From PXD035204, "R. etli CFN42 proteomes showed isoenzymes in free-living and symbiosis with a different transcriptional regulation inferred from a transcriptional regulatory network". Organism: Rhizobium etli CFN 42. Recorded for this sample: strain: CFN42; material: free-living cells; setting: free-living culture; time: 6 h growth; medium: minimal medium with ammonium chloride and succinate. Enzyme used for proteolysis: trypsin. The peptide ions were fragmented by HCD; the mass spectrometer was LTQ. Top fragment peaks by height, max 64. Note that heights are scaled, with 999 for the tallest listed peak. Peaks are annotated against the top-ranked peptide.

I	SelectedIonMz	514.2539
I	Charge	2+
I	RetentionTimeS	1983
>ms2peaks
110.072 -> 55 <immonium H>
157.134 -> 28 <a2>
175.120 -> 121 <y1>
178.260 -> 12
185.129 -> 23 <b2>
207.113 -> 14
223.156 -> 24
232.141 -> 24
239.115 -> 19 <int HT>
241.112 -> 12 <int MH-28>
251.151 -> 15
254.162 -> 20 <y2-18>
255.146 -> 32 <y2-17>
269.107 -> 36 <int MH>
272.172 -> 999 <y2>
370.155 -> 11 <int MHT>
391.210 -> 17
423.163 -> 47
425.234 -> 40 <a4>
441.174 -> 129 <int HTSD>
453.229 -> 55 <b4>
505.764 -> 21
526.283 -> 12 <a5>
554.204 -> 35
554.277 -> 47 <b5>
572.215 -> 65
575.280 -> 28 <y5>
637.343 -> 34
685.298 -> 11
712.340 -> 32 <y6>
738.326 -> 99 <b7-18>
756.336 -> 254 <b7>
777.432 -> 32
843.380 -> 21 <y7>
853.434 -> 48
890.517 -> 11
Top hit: ALMHTSDPR (0.99)
Modifications: none | Elemental formula: C42H70N14O14S | Calculated monoisotopic mass: 1026.4917 Da | Explained intensity: 84% | Bonds covered: 6 of 8 | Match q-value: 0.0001 | Protein's organism: Rhizobium etli | Observed mass: 1026.493 Da | Order taken from the database: A1-L2, S6-D7